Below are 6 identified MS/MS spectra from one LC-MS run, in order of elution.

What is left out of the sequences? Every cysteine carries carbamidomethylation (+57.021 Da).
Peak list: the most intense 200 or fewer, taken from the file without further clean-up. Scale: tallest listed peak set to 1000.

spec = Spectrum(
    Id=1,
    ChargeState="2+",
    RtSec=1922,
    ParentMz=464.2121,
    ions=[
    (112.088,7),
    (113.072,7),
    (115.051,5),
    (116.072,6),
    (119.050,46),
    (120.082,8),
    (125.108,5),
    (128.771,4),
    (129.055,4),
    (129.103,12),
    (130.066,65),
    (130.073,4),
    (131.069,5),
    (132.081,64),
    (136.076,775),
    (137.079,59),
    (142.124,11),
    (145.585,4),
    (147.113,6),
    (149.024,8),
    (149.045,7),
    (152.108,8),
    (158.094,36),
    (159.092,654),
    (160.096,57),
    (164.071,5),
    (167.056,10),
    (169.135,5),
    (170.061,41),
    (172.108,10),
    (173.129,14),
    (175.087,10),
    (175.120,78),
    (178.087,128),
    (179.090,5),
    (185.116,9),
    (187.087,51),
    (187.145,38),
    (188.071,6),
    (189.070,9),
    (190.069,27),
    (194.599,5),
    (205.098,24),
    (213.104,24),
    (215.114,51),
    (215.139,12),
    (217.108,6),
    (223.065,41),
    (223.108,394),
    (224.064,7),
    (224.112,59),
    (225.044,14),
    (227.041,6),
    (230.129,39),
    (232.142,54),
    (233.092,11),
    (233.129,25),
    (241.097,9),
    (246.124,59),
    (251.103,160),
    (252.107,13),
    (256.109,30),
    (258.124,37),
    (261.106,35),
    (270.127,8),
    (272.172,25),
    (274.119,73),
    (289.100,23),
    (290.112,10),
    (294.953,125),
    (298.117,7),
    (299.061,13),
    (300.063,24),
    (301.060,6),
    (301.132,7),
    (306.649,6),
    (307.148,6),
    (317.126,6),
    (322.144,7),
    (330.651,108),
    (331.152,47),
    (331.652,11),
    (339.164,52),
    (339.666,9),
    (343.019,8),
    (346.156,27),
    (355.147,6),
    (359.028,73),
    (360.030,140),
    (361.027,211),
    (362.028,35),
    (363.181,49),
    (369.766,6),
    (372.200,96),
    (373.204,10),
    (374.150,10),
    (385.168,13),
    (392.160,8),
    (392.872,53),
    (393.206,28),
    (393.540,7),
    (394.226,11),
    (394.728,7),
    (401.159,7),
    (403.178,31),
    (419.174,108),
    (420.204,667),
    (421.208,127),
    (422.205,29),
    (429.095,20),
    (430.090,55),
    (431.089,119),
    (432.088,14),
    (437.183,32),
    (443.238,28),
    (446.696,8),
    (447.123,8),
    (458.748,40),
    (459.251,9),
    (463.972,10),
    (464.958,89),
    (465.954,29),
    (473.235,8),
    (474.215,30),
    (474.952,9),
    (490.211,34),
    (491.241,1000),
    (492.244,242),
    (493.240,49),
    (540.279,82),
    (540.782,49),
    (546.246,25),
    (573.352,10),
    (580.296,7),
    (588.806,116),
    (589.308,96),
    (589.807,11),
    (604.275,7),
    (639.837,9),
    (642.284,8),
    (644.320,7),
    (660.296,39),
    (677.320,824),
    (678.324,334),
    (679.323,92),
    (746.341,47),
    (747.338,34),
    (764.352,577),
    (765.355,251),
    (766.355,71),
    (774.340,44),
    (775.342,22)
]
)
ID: YSWAGMGR (0.99)
Formula: C41H58N12O11S; Intensity explained: 72%; Protein: Aspartate beta-hydroxylase domain-containing protein 1 (ASPHD1, Q5U4P2); Protein positions: 157-164
Peak assignments: immonium R-NH3 at 112.088; immonium Y at 136.076; immonium Y iso1 at 137.079; y1-NH3 at 158.094; immonium W at 159.092; immonium W iso1 at 160.096; y1 at 175.120; GM internal at 189.070; y2-NH3 at 215.114; a2 at 223.108; a2 iso1 at 224.112; WA-CO internal at 230.129; y2 at 232.142; b2-H2O at 233.092; y5++ at 246.124; b2 at 251.103; b2 iso1 at 252.107; SW-H2O internal at 256.109; WA internal at 258.124; SW internal at 274.119; AGMG internal at 317.126; y6-NH3++ at 330.651; y6-NH3++ iso1 at 331.152; y6-NH3++ iso2 at 331.652; y6++ at 339.164; y6++ iso1 at 339.666; y3-NH3 at 346.156; y3 at 363.181; y4-NH3 at 403.178; b3-H2O at 419.174; y4 at 420.204; y4 iso1 at 421.208; b3 at 437.183; y5-NH3 at 474.215; b4-H2O at 490.211; y5 at 491.241; y5 iso1 at 492.244; y6-NH3 at 660.296; y6 at 677.320; y6 iso1 at 678.324; y6 iso2 at 679.323; y7-H2O at 746.341; y7 at 764.352; y7 iso1 at 765.355; y7 iso2 at 766.355

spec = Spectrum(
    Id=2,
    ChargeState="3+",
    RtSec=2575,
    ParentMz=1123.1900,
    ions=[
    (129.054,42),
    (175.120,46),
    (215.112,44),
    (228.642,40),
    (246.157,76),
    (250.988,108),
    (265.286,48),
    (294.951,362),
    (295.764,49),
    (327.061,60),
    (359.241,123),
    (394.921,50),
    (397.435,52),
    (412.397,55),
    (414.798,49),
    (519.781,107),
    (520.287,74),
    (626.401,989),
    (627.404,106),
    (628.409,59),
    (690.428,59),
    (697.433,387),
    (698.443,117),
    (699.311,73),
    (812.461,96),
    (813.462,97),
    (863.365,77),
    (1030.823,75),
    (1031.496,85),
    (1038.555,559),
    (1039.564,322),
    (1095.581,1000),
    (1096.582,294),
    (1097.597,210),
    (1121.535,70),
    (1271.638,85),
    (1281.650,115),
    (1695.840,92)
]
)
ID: GNSPAGSQGAAMEGTGGELGGQGNWGPEDAPGLLAR via the M+1 peak (0.90)
Formula: C139H216N44O52S; Intensity explained: 71%; Protein: Aspartate beta-hydroxylase domain-containing protein 1 (ASPHD1, Q5U4P2); Protein positions: 28-63
Peak assignments: y1 at 175.120; y2 at 246.157; y3 at 359.241; y10++ at 519.781; y10++ iso1 at 520.287; y6 at 626.401; y6 iso1 at 627.404; y6 iso2 at 628.409; y7 at 697.433; b8 at 699.311; y8 at 812.461; y8 iso1 at 813.462; y10 at 1038.555; y10 iso1 at 1039.564; y11 at 1095.581; y11 iso1 at 1096.582; y12 at 1281.650

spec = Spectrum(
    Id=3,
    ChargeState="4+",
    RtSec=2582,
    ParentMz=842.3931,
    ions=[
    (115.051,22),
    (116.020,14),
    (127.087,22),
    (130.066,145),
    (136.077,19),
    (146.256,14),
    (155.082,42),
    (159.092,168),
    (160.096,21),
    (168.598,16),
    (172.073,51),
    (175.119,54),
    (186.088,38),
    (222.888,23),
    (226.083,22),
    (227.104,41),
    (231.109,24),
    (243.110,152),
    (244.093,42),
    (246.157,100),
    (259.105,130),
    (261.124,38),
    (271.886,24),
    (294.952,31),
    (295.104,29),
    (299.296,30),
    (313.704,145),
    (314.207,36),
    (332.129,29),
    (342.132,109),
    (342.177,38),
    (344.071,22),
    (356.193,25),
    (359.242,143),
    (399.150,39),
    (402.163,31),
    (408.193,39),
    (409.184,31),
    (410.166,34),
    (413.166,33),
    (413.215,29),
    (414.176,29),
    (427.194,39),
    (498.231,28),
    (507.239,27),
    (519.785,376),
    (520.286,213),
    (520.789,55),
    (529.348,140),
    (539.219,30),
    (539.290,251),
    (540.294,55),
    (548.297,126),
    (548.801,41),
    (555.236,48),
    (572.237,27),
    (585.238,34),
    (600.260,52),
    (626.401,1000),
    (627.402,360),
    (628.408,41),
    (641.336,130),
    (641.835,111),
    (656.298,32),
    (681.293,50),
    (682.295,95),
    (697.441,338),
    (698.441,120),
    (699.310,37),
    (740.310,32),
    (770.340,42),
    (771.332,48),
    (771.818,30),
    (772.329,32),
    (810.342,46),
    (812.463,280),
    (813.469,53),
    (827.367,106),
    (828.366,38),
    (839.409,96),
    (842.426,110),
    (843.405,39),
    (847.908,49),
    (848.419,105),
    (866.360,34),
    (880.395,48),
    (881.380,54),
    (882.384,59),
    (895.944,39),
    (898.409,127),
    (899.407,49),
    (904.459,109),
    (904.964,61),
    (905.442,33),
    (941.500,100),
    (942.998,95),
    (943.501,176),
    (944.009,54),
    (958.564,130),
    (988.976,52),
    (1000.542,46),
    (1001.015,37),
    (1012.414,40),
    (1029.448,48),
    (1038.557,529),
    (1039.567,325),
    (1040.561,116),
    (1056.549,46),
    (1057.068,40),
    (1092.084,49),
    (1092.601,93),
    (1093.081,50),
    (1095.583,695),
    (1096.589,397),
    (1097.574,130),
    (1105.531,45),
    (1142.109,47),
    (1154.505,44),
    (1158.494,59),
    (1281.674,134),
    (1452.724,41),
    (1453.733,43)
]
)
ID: GNSPAGSQGAAMEGTGGELGGQGNWGPEDAPGLLAR (0.99)
Formula: C139H216N44O52S; Intensity explained: 76%; Protein: Aspartate beta-hydroxylase domain-containing protein 1 (ASPHD1, Q5U4P2); Protein positions: 28-63
Peak assignments: GG internal at 115.051; GP-CO internal at 127.087; GP internal at 155.082; immonium W at 159.092; immonium W iso1 at 160.096; b2 at 172.073; y1 at 175.119; QG internal at 186.088; GGE-H2O internal at 226.083; PE internal at 227.104; a3 at 231.109; GGQ internal at 243.110; GGE internal at 244.093; y2 at 246.157; b3 at 259.105; y6++ at 313.704; y6++ iso1 at 314.207; AME internal at 332.129; PED internal at 342.132; LGGQ internal at 356.193; y3 at 359.242; GPED internal at 399.150; b5-H2O at 409.184; b5-NH3 at 410.166; PEDA internal at 413.166; b5 at 427.194; PAGSQG internal at 498.231; y10++ at 519.785; y10++ iso1 at 520.286; y10++ iso2 at 520.789; y5 at 529.348; y11-H2O++ at 539.290; y11++ at 548.297; y11++ iso1 at 548.801; y6 at 626.401; y6 iso1 at 627.402; y6 iso2 at 628.408; y12++ at 641.336; y12++ iso1 at 641.835; b8-H2O at 681.293; y7 at 697.441; y7 iso1 at 698.441; b8 at 699.310; b10-NH3 at 810.342; y8 at 812.463; y8 iso1 at 813.469; b10 at 827.367; b10 iso1 at 828.366; y17-NH3++ at 839.409; y17++ at 847.908; b11-H2O at 880.395; b11-NH3 at 881.380; b11-NH3 iso1 at 882.384; y18-NH3++ at 895.944; b11 at 898.409; b11 iso1 at 899.407; y18++ at 904.459; y18++ iso1 at 904.964; y9 at 941.500; y20-NH3++ at 988.976; b12-NH3 at 1012.414; b12 at 1029.448; y10 at 1038.557; y10 iso1 at 1039.567; y11 at 1095.583; y11 iso1 at 1096.589; b13 at 1158.494; y12 at 1281.674; y14 at 1452.724; y14 iso1 at 1453.733

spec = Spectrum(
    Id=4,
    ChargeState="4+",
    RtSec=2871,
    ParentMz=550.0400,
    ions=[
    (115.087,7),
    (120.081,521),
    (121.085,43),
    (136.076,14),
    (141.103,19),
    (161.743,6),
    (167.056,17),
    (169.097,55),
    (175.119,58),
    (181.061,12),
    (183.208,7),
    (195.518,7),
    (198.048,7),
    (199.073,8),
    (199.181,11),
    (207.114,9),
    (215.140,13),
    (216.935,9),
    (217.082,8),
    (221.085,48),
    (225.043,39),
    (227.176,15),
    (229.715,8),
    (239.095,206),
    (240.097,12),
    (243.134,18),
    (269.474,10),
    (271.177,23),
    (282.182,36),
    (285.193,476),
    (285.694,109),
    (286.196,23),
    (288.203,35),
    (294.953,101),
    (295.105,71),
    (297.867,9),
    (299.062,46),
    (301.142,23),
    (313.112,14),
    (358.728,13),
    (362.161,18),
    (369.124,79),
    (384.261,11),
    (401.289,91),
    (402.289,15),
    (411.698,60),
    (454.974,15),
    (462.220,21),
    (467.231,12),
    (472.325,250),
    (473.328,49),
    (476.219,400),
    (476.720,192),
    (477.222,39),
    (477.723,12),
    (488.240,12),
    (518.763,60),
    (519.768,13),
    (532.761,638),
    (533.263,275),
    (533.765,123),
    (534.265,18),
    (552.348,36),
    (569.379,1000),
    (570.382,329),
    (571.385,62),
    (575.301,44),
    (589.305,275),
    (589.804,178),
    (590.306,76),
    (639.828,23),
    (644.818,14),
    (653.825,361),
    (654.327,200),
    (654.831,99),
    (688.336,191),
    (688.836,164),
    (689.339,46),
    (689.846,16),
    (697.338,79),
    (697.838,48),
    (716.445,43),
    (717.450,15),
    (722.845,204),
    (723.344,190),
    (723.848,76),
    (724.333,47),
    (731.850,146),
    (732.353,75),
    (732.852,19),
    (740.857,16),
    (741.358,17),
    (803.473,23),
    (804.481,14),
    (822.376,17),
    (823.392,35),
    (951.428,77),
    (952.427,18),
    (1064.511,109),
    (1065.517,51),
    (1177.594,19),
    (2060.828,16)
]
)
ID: DAQRHDVELLESSFPAILR via the M+1 peak (0.90)
Formula: C96H154N28O31; Intensity explained: 83%; Protein: Aspartate beta-hydroxylase domain-containing protein 1 (ASPHD1, Q5U4P2); Protein positions: 204-222
Peak assignments: immonium F at 120.081; immonium F iso1 at 121.085; PA-CO internal at 141.103; PA internal at 169.097; y1 at 175.119; ES-H2O internal at 199.073; LL-CO internal at 199.181; EL-CO internal at 215.140; ES internal at 217.082; LL internal at 227.176; EL internal at 243.134; y2-NH3 at 271.177; PAI internal at 282.182; y5++ at 285.193; y5++ iso1 at 285.694; y5++ iso2 at 286.196; y2 at 288.203; y6++ at 358.728; b6++ at 362.161; y3-NH3 at 384.261; y3 at 401.289; y3 iso1 at 402.289; b7++ at 411.698; y4 at 472.325; y4 iso1 at 473.328; b8++ at 476.219; b8++ iso1 at 476.720; b8++ iso2 at 477.222; b8++ iso3 at 477.723; b9++ at 532.761; b9++ iso1 at 533.263; b9++ iso2 at 533.765; b9++ iso3 at 534.265; y5-NH3 at 552.348; y5 at 569.379; y5 iso1 at 570.382; y5 iso2 at 571.385; b10++ at 589.305; b10++ iso1 at 589.804; b10++ iso2 at 590.306; b11-H2O++ at 644.818; b11++ at 653.825; b11++ iso1 at 654.327; b11++ iso2 at 654.831; b12-H2O++ at 688.336; b12-H2O++ iso1 at 688.836; b12-H2O++ iso2 at 689.339; b12-H2O++ iso3 at 689.846; b12++ at 697.338; b12++ iso1 at 697.838; y6 at 716.445; y6 iso1 at 717.450; b13-H2O++ at 731.850; b13-H2O++ iso1 at 732.353; b13-H2O++ iso2 at 732.852; b13++ at 740.857; b13++ iso1 at 741.358; y7 at 803.473; y7 iso1 at 804.481; b7 at 822.376; b8 at 951.428; b8 iso1 at 952.427; b9 at 1064.511; b9 iso1 at 1065.517; b10 at 1177.594

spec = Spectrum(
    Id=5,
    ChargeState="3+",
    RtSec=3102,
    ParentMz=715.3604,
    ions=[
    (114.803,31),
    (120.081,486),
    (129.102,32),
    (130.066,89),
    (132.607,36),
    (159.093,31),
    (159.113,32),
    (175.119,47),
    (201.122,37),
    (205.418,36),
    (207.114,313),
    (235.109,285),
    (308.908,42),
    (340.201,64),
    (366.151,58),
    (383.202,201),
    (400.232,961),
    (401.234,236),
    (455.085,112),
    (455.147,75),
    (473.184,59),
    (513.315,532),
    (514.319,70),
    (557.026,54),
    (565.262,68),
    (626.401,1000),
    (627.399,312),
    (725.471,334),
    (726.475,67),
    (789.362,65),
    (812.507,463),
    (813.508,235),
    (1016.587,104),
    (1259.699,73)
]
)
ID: SFMSANTFGNAGFSVLLPGAR (0.90)
Formula: C96H146N26O28S; Intensity explained: 86%; Protein: Aspartate beta-hydroxylase domain-containing protein 1 (ASPHD1, Q5U4P2); Protein positions: 280-300
Peak assignments: immonium F at 120.081; y1 at 175.119; a2 at 207.114; b2 at 235.109; b3 at 366.151; y4-NH3 at 383.202; y4 at 400.232; y4 iso1 at 401.234; y5 at 513.315; y5 iso1 at 514.319; y6 at 626.401; y6 iso1 at 627.399; y7 at 725.471; y7 iso1 at 726.475; y8 at 812.507; y8 iso1 at 813.508; y10 at 1016.587

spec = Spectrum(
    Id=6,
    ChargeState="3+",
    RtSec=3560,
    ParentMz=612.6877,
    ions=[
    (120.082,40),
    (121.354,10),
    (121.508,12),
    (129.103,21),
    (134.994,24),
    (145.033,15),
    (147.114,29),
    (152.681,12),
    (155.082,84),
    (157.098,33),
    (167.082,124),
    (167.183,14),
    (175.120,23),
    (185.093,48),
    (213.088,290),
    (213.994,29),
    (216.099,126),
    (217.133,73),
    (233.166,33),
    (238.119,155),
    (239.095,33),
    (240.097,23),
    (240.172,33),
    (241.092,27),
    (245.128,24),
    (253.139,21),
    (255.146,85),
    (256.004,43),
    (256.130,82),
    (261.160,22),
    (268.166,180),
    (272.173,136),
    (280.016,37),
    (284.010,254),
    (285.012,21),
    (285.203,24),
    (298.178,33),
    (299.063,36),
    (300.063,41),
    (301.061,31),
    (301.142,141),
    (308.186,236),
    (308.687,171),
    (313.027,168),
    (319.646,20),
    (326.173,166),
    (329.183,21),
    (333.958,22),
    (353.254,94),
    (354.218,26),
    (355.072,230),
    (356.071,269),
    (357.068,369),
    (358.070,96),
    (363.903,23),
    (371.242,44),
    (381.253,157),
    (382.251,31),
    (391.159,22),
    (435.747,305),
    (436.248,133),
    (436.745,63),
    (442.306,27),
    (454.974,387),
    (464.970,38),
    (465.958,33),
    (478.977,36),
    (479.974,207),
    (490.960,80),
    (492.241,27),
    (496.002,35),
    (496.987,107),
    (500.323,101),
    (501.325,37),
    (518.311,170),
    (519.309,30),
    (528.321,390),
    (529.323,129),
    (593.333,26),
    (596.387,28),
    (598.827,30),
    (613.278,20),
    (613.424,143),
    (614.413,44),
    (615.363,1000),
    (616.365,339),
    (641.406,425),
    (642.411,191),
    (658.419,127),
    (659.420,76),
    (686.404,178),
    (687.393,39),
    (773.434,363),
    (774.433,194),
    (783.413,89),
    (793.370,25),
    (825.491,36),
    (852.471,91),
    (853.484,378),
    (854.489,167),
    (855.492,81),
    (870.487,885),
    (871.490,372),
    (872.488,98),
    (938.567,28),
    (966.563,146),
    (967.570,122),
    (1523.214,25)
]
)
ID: PGLLFLPDLPSAPFVPR (0.99)
Formula: C90H138N20O21; Intensity explained: 68%; Protein: Aspartate beta-hydroxylase domain-containing protein 1 (ASPHD1, Q5U4P2); Protein positions: 187-203
Peak assignments: immonium F at 120.082; b2 at 155.082; PS-CO internal at 157.098; PS-H2O internal at 167.082; y1 at 175.120; PS internal at 185.093; PD internal at 213.088; PF-CO internal at 217.133; LF-CO internal at 233.166; PSA-H2O internal at 238.119; a3 at 240.172; PF internal at 245.128; y2-NH3 at 255.146; PSA internal at 256.130; LF internal at 261.160; b3 at 268.166; y2 at 272.173; LPS internal at 298.178; y5++ at 308.186; y5++ iso1 at 308.687; LPD internal at 326.173; a4 at 353.254; y3-NH3 at 354.218; y3 at 371.242; b4 at 381.253; y8++ at 435.747; y8++ iso1 at 436.248; a5 at 500.323; a5 iso1 at 501.325; y4 at 518.311; b5 at 528.321; b5 iso1 at 529.323; y5 at 615.363; y5 iso1 at 616.365; b6 at 641.406; b6 iso1 at 642.411; y6 at 686.404; y7 at 773.434; y7 iso1 at 774.433; a8 at 825.491; y8-H2O at 852.471; b8 at 853.484; b8 iso1 at 854.489; b8 iso2 at 855.492; y8 at 870.487; y8 iso1 at 871.490; y8 iso2 at 872.488; b9 at 966.563; b9 iso1 at 967.570

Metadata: The sample material stems from Homo sapiens. Digestion protease: trypsin. Peptide fragmentation: HCD.